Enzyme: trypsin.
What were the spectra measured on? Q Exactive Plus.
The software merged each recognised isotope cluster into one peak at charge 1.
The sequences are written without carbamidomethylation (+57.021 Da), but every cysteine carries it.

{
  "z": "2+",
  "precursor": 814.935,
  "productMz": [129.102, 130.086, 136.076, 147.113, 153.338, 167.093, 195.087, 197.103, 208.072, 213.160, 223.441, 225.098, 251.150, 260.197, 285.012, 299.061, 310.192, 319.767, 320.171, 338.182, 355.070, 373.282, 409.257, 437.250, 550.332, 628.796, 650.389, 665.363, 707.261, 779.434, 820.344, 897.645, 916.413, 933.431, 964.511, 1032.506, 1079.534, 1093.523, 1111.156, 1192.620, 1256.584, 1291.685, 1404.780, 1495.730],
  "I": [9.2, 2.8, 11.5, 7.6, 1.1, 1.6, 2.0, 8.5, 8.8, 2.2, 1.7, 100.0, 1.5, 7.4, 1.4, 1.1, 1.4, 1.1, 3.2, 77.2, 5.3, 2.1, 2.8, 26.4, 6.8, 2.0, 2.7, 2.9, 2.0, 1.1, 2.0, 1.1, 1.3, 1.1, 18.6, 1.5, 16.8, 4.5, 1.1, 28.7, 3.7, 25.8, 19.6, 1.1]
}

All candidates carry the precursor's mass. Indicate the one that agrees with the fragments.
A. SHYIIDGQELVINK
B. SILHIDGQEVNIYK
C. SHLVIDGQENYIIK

Answer: C (SHLVIDGQENYIIK). Totals of matched b and y ions: 3 for A, 1 for B and 18 for C.

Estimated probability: 0.99
Explained peaks: 129.10 y1-H2O, 130.09 y1-NH3, 136.08 Imm-Y, 147.11 y1, 197.10 a2, 213.16 int. LV, 225.10 b2, 251.15 int. HL, 260.20 y2, 310.19 a3, 320.17 b3-H2O, 338.18 b3, 373.28 y3, 409.26 a4, 437.25 b4, 550.33 b5, 628.80 b11++, 650.39 y5, 665.36 b6, 779.43 y6, 964.51 y8, 1079.53 y9, 1093.52 b10, 1192.62 y10, 1256.58 b11, 1291.69 y11, 1404.78 y12